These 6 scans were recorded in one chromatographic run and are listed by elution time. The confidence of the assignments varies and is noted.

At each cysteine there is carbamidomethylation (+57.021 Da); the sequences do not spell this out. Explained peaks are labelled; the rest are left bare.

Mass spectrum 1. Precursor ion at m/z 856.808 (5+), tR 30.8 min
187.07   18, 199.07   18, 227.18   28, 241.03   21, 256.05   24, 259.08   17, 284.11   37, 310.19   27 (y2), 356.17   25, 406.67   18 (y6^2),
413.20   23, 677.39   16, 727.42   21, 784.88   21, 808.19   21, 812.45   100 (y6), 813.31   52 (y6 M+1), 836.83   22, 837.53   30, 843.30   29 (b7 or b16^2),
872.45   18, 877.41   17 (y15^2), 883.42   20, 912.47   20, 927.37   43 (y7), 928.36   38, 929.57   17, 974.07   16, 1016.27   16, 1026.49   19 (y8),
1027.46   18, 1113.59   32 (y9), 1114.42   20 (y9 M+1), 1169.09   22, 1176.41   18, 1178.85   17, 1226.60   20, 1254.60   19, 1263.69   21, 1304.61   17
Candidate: QKELSEKQLSQATAAATNHTTDNGVGPEEESVDPNQYYK at M+2, 55%

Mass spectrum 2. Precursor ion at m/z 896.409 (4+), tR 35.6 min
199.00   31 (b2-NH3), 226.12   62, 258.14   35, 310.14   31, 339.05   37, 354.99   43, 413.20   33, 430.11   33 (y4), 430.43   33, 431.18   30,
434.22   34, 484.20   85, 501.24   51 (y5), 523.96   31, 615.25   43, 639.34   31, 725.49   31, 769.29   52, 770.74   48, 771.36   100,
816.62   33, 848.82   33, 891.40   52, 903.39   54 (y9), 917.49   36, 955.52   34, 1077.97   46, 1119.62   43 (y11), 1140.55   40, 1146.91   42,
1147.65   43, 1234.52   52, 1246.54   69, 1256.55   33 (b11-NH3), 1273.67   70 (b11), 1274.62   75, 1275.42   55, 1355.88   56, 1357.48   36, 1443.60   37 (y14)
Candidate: QSQESRMPETVPQEEMPGPPLNSESGEEAPTGR at M+1, 85%
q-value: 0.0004

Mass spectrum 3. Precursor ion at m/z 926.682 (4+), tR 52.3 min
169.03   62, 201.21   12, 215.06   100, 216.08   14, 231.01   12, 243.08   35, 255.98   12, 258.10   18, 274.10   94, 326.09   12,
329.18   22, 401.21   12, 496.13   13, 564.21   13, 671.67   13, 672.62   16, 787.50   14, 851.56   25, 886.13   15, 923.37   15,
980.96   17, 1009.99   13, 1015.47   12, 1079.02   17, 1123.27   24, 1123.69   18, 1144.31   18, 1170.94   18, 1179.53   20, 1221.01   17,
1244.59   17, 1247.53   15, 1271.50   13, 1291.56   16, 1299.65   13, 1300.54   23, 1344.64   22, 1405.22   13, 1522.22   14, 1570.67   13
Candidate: not identified

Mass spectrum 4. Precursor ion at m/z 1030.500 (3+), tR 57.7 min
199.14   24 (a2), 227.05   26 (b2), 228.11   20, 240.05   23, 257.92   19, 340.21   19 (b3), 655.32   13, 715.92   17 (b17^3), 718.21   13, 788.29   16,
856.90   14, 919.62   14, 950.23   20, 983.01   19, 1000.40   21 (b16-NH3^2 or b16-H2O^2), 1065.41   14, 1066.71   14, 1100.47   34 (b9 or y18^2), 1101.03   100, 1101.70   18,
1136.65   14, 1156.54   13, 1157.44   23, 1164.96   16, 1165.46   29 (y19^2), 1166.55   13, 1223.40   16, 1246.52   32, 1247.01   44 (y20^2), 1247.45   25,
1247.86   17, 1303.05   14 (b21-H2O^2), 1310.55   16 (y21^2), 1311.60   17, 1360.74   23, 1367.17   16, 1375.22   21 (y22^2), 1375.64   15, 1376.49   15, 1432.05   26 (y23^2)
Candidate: LLIEKYEPNQQFLERDQMSMEGFSR at M+1, 60% / LLIEKYEPN[Deamidated]QQFLERDQMSMEGFSR, 20%
The 1 Da shift has two readings: isotope or deamidation.

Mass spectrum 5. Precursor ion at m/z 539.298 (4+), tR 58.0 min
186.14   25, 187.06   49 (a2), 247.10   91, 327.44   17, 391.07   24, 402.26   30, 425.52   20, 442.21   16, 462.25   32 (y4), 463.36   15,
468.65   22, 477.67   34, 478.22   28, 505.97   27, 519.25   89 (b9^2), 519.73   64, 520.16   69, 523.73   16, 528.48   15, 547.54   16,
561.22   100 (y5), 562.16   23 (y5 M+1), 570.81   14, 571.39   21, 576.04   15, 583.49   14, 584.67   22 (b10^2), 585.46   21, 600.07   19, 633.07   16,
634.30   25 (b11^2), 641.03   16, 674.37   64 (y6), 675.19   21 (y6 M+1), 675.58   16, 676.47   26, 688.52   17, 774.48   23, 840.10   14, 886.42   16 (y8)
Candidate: TLGKLEEEHMVIVIVRDTA at M+1, 99%
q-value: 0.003

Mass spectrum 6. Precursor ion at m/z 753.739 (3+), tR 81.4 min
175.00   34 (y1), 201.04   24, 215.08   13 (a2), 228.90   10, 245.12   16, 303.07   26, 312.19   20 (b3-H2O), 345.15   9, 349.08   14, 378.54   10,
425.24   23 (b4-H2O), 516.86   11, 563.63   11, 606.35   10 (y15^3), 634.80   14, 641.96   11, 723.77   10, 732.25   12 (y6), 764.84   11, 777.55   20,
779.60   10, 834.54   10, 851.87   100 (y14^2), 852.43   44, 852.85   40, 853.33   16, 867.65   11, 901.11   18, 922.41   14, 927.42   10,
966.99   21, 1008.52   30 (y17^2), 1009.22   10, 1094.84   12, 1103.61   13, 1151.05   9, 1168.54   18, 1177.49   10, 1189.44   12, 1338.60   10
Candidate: ELSLIPFLCPERAPAEFIR at M+1, 60%

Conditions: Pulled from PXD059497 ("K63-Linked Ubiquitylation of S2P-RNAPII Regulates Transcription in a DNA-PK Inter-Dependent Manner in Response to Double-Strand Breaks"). The sample was sourced from Homo sapiens. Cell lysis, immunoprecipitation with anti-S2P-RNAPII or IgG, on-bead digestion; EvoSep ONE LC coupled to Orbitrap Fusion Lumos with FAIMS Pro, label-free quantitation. Conditions of this sample: strain: U2OS; material: cell lysate immunoprecipitate; treatment: neocarzinostatin; time: 2 h; antibody: S2P-RNAPII; extract: immunoprecipitation, on-bead digestion. The peptides result from digestion with trypsin. Measured on Orbitrap Fusion Lumos (HCD). Expect fragment mass errors of up to 0.5 m/z.